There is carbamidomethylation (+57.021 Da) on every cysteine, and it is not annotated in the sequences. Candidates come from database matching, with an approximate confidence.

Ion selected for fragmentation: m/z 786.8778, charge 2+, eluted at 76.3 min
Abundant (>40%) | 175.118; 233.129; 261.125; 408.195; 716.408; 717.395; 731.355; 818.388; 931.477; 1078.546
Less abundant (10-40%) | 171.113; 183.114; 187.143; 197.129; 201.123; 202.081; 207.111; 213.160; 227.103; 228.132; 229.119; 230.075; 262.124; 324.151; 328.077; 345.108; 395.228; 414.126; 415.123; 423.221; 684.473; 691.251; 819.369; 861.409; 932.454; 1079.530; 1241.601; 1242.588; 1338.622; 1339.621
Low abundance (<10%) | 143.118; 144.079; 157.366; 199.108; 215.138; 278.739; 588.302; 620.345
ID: SFPYFISPEQAMR
Certainty: very strong
Modifications: none
Calculated mass: 1571.7442 Da
Cleavages seen: 6 of 12
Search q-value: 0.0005
Protein match: Proteasome subunit alpha (prcA, P9WHU1)
Location: 2-14
Neutral mass: 1571.741 Da
What each peak is: [(175.118, "y1"), (731.355, "y6"), (818.388, "y7"), (931.477, "y8"), (1078.546, "y9"), (1241.601, "y10"), (207.111, "a2"), (408.195, "FPY internal")]

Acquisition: Sample source (organism): Mycobacterium tuberculosis. Proteogenomic and multi-omics characterisation of Mycobacterium tuberculosis strain RUS_B0, a representative of the Beijing B0/W148 cluster, compared with reference strain H37Rv. Label-free proteomics of cultured cells was combined with genome and RNA-seq data to find expression differences, correct gene start sites and identify new genes; the H37Rv proteome came from a separate dataset. Sample details: material: cells; medium: Middlebrook 7H9 with OADC; extract: whole-cell lysate, in-gel trypsin digest. Digestion protease: trypsin. Run on Q Exactive.